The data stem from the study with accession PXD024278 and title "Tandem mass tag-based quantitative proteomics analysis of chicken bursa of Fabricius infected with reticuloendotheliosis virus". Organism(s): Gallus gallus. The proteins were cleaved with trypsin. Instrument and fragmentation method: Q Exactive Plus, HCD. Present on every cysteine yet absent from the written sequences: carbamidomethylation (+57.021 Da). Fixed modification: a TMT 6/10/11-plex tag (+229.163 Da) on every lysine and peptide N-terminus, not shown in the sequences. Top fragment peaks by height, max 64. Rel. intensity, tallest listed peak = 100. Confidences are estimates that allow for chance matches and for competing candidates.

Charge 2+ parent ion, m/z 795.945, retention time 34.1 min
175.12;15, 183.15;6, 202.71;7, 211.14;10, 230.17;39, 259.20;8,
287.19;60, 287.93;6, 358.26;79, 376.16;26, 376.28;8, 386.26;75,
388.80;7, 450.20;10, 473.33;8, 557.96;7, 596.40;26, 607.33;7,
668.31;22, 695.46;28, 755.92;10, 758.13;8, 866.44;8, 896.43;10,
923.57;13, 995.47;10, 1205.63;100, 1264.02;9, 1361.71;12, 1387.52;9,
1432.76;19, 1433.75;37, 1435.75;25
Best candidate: GVPLVVEAFGW(+31.99)R
Chance of being right: 0.90
Backbone bonds with an ion: 7 of 11; Organism: Gallus gallus; Neutral mass: 1589.875 Da
Labelled peaks: y1 (175.12) | y3 (450.20) | y5 (668.31) | y7 (896.43) | y10 (1205.63) | b1 (287.19) | b2 (386.26) | b4 (596.40) | b5 (695.46) | b7 (923.57) | y2-NH3 (376.16) | a1 (259.20) | a2 (358.26) | int PL-CO (183.15) | int PL (211.14) | tag ion (230.17)